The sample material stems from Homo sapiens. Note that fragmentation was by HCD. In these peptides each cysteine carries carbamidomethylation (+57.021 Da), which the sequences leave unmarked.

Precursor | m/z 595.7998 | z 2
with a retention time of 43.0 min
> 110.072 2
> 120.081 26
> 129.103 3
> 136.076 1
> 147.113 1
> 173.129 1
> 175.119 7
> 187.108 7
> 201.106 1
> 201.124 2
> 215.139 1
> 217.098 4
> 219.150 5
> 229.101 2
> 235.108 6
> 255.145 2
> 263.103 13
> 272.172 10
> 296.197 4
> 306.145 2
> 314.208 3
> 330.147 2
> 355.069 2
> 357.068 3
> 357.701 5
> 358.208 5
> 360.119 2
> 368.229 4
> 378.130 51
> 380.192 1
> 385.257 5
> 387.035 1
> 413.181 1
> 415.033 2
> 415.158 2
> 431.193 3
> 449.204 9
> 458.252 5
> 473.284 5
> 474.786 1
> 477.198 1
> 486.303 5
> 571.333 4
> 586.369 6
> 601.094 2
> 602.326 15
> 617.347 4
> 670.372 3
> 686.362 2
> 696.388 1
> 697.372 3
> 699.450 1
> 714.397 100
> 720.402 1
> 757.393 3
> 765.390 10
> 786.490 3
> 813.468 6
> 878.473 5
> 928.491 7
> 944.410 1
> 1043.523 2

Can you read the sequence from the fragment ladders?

In neutral form, the 2+ precursor at m/z 595.7998 has a mass of 1189.585 Da.

With water plus a proton (19.018) as the starting point, the y ladder from the C-terminus reads:
y1 175.119: +156.101 = R
y3 385.257: +210.138 = a gap (could be L/I + P, in either order)
y4 486.303: +101.046 = T
y5 617.347: +131.044 = M
y6 714.397: +97.050 = P
y7 813.468: +99.071 = V
y8 928.491: +115.023 = D
y9 1043.523: +115.032 = D
Remainder from the last y ion to MH+: 147.07 = F

b series, N-terminal residue first, counted from a proton (1.007):
b2 263.103: +262.096 = a gap (could be D + F, or M + M, in either order)
b3 378.130: +115.027 = D
b4 477.198: +99.068 = V

Result: FDDVPMT[210.138]R, incomplete where a mass is shown.

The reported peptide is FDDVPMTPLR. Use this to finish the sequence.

210.138: PL, 210.137 by calculation
Whole peptide: calculated 1189.580 Da, measured 1189.585.

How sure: 98%
Peak labels:
immonium F	120.081
y1	175.119
internal PM-CO	201.106
internal PM	229.101
a2	235.108
b2	263.103
internal PMT	330.147
y6++	357.701
b3-H2O	360.119
y3-NH3	368.229
b3	378.130
y3	385.257
a4	449.204
b4	477.198
y4	486.303
y5	617.347
y6-H2O	696.388
y6-NH3	697.372
y6	714.397
y7	813.468
y8	928.491
y9	1043.523